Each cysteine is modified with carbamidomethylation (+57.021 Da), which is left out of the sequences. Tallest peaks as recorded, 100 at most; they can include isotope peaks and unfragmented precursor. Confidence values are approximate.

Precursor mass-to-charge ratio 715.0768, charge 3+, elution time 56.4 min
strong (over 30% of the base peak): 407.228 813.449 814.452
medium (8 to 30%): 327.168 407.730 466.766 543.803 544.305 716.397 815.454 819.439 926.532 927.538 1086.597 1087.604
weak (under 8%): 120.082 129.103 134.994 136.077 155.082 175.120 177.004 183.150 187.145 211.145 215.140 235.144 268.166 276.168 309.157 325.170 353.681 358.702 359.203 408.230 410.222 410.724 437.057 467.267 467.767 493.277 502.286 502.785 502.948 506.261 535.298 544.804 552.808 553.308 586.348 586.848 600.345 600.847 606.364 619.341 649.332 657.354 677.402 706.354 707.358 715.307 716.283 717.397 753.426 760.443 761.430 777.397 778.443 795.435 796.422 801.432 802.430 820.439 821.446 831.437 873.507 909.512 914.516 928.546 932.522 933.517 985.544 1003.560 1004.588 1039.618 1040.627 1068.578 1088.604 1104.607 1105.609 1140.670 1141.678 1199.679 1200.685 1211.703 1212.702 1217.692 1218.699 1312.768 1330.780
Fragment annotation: int. PG 155.082, y1 175.120, int. LP-CO 183.150, int. TL-CO 187.145, int. LP 211.145, int. TL 215.140, y2 276.168, b4-H2O 309.157, b4 327.168, y6 2+ 358.702, y6 2+ 13C 359.203, y7 2+ 407.228, y7 2+ 13C 407.730, y7 2+ 13C2 408.230, int. PGPAGL 493.277, y4 506.261, y5 619.341, b8 649.332, b9 706.354, b9 13C 707.358, y7-H2O 795.435, y7-NH3 796.422, b10-H2O 801.432, b10-H2O 13C 802.430, y7 813.449, y7 13C 814.452, y7 13C2 815.454, b10 819.439, b10 13C 820.439, b10 13C2 821.446, y8-NH3 909.512, b11-H2O 914.516, y8 926.532, y8 13C 927.538, y8 13C2 928.546, b11 932.522, b11 13C 933.517, b12-H2O 985.544, b12 1003.560, y9 1039.618, y9 13C 1040.627, b13-H2O 1086.597, b13-H2O 13C 1087.604, b13-H2O 13C2 1088.604, b13 1104.607, b13 13C 1105.609, y10 1140.670, y10 13C 1141.678, b14-H2O 1199.679, b14-H2O 13C 1200.685, y11 1211.703, y11 13C 1212.702, b14 1217.692, b14 13C 1218.699, b15-H2O 1312.768, b15 1330.780
Interpretation: PAGTPGPAGLLATLLPPLTETR, very strong, 99%
Modified residues: none; Chemical formula: C97H163N25O29; Calculated monoisotopic mass: 2142.2049 Da; Precursor mass error: +1.7 ppm; Organism: Homo sapiens; Stretches of unproven order: P1-T4, P5-A8, T19-E20

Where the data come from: The sample derives from Homo sapiens. Digestion of the proteins employed trypsin. Fragmentation = HCD.